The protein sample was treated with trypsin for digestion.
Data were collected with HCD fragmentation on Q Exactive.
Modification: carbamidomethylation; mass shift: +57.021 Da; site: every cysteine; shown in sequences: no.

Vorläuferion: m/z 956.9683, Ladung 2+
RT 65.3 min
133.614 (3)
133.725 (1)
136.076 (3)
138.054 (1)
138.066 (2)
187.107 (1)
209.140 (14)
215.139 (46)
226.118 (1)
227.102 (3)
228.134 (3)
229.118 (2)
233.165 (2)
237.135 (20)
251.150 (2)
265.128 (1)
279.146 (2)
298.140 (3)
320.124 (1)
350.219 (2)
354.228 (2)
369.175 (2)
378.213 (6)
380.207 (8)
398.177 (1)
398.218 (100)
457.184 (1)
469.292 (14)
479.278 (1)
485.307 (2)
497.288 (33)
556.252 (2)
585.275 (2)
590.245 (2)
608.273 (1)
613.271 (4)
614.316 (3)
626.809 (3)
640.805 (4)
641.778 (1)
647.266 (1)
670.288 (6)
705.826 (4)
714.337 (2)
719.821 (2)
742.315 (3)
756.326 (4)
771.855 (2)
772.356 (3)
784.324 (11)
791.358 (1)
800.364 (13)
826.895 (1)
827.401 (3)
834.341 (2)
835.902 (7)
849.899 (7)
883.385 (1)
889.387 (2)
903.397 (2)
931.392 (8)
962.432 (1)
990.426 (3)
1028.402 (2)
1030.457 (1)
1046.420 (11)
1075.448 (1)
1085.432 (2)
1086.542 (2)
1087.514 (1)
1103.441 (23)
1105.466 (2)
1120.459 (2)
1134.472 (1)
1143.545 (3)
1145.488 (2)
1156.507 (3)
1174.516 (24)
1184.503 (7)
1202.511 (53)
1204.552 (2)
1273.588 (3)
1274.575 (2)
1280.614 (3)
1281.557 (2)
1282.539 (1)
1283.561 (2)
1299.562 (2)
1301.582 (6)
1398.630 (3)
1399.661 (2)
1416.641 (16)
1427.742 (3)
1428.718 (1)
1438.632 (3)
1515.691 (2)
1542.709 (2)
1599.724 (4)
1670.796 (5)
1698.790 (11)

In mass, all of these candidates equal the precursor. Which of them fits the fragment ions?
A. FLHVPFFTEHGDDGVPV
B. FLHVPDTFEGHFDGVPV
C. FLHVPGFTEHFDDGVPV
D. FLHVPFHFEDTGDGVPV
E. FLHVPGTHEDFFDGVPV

Option B: FLHVPDTFEGHFDGVPV.

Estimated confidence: 99%
Assigned peaks:
215.139 y2
827.401 y8
1204.552 y11
1416.641 y13
826.895 y15^2
398.218 b3
497.288 b4
1143.545 b10
1280.614 b11
640.805 b11^2
714.337 b12^2
1542.709 b13
771.855 b13^2
1599.724 b14
800.364 b14^2
1698.790 b15
849.899 b15^2
1301.582 y12-H2O
1398.630 y13-H2O
380.207 b3-H2O
479.278 b4-H2O
791.358 b14-H2O^2
233.165 a2
469.292 a4
1670.796 a15
209.140 int. HV-CO
237.135 int. HV
251.150 int. LH
320.124 int. FDG
350.219 int. LHV
369.175 int. DGVP
457.184 int. GHFD
590.245 int. PDTFE
647.266 int. PDTFEG
772.356 b13^2+i